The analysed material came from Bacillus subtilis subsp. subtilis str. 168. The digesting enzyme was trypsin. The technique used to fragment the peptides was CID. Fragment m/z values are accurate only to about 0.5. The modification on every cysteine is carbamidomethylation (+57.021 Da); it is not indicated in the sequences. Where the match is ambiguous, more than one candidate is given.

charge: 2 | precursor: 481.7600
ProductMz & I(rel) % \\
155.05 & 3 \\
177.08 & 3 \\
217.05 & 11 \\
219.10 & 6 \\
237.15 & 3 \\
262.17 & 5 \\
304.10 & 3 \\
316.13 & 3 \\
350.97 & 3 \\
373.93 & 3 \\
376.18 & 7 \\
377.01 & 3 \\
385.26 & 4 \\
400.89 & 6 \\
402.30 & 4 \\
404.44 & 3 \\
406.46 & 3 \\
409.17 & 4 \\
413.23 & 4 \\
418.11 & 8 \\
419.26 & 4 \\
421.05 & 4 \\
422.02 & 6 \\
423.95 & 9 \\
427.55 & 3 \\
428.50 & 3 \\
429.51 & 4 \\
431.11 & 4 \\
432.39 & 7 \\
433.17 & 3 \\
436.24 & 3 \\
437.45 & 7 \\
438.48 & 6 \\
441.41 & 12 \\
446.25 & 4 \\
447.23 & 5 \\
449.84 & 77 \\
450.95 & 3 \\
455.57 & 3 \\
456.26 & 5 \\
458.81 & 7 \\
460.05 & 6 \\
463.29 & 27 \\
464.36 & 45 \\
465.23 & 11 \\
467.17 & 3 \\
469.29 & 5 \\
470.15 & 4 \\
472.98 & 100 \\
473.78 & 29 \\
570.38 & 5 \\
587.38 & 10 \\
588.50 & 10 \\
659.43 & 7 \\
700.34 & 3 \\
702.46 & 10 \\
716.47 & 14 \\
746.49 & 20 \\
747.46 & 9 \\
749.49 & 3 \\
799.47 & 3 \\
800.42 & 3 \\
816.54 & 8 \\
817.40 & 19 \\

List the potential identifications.
M[+15.9949]VEGRLNK
Confidence: very strong

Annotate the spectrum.
219.10 is a2; 376.18 is b3; 472.98 is prec-H2O²⁺; 570.38 is y5-NH3; 587.38 is y5; 702.46 is b6; 716.47 is y6; 799.47 is b7-NH3; 816.54 is b7

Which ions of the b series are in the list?
b3, b6 and b7.